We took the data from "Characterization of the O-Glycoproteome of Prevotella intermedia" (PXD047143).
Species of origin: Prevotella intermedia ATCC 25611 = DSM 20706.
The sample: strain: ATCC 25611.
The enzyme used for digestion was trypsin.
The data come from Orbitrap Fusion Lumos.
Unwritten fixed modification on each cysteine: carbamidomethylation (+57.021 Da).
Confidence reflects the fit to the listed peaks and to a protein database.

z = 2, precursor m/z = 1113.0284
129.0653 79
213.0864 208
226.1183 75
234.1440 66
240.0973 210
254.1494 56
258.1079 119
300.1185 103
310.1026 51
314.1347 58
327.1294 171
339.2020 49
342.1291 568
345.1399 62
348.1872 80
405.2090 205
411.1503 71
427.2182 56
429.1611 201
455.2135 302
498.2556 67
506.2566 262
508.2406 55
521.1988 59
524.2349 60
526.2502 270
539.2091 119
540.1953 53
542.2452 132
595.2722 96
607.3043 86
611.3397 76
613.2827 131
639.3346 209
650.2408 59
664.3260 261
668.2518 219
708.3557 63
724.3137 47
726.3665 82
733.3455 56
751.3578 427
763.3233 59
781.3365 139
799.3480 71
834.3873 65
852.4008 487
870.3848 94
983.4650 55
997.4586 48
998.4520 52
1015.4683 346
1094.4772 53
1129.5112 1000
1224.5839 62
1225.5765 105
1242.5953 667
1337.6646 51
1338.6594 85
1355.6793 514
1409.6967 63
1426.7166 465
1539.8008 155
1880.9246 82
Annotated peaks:
234.1440: y2+ +SK
348.1872: y3+ +N
405.2090: y4+ +G
506.2566: y5+ +T
607.3043: y6+ +T
664.3260: y7+ +G
751.3578: y8+ +S
852.4008: y9+ +T
1015.4683: y10+ +Y
508.2406: y10++
1129.5112: y11+ +N
1242.5953: y12+ +I
1355.6793: y13+ +L
1426.7166: y14+ +A
1539.8008: y15+ +L
1880.9246: y18+ +PDE
258.1079: b2+ +EQ
345.1399: b3+ +S
799.3480: b7+
870.3848: b8+ +A
983.4650: b9+ +L
733.3455: y8-H2O+
834.3873: y9-H2O+
997.4586: y10-H2O+
1224.5839: y12-H2O+
1225.5765: y12-NH3+
613.2827: y12-NH3++
1337.6646: y13-H2O+
1338.6594: y13-NH3+
1409.6967: y14-NH3+
240.0973: b2-H2O+
327.1294: b3-H2O+
539.2091: b5-H2O+
540.1953: b5-NH3+
668.2518: b6-H2O+
781.3365: b7-H2O+
213.0864: int. PD
300.1185: int. SPD
342.1291: int. PDE
429.1611: int. SPDE
455.2135: int. PDEL
526.2502: int. PDELA
639.3346: int. PDELAL
Top candidate: EQSPDELALINYTSGTTGNSK 99%
Precursor mass error: -3.3 ppm
Backbone bonds with an ion: 16 of 20
Measured neutral mass: 2224.042 Da
Order not shown by the fragments: E1-Q2, P4-E6, S20-K21